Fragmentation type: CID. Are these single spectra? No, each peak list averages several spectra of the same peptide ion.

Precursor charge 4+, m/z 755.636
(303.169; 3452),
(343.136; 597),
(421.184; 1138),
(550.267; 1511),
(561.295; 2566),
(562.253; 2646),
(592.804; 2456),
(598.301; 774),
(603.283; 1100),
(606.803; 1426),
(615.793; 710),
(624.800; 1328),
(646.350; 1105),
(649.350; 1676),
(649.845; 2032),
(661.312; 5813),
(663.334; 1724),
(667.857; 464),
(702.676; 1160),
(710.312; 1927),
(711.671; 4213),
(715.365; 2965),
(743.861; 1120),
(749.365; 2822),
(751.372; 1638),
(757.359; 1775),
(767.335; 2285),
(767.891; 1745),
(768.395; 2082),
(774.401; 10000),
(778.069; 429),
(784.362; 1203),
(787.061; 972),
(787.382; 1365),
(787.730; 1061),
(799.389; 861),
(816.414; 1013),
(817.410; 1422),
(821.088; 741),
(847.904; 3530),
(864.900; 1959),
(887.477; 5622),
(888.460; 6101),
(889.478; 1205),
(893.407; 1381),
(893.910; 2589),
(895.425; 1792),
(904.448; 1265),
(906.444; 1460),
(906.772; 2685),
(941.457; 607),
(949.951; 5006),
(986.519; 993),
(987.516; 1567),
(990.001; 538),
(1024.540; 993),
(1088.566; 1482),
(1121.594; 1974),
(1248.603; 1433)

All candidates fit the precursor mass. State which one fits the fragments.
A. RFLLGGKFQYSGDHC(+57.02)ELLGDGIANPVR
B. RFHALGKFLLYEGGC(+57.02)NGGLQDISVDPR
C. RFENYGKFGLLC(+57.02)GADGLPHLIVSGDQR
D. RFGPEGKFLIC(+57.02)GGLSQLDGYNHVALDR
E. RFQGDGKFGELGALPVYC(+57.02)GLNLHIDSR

C, RFENYGKFGLLC(+57.02)GADGLPHLIVSGDQR.

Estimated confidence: 99%
Ions assigned: y_7 at 774.40, y_6 at 661.31, y_8 at 887.48, b_17++ at 949.95, b_19+++ at 711.67, y_16++ at 847.90, y_2 at 303.17, b_20+++ at 749.37, b_25+++ isotope at 906.77, y_5 at 562.25, b_16++ isotope at 893.91, y_10++ at 561.30, b_6 at 767.34, y_15++ isotope at 768.40, y_10 at 1121.59, b_15++ at 864.90, b_5 at 710.31, b_7 at 895.43, y_15++ at 767.89, p-NH3++++ at 751.37, b_9++ at 550.27, b_25+++ at 906.44, b_10++ at 606.80, b_16++ at 893.41, y_17++ at 904.45, y_12++ at 646.35, y_9 at 1024.54, b_21+++ at 787.06